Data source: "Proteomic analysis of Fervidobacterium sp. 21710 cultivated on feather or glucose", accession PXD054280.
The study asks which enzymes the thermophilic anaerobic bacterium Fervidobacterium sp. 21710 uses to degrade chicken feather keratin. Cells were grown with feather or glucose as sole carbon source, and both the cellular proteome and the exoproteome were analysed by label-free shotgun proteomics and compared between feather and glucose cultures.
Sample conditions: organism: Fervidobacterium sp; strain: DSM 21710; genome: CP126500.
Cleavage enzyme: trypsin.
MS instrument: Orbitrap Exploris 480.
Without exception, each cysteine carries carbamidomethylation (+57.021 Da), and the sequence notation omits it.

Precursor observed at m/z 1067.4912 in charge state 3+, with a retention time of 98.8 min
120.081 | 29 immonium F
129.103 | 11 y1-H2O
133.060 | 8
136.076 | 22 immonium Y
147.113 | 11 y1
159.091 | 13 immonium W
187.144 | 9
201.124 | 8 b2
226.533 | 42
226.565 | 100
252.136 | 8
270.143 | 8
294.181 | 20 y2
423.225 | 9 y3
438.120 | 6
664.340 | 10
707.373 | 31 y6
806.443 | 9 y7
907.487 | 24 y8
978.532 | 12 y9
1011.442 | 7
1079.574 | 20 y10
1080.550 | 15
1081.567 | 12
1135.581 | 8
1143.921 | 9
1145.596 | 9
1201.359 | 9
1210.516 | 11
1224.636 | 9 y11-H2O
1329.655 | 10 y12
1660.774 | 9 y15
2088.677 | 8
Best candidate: VTWDYDETQAFAIDDTSYTATVGNIEFK
Reliability: high, 90%
Not ruled out: none close
Theoretical neutral mass: 3199.4510 Da; Error: +0.2 ppm; Backbone bonds with an ion: 11 of 27; From protein: Uncharacterized protein (JM64_05455, A0A172T3G0); Neutral mass: 3199.452 Da; Residues the ladder does not order: V1-T2, W3-I13, D14-T16, S17-Y18, G23-I25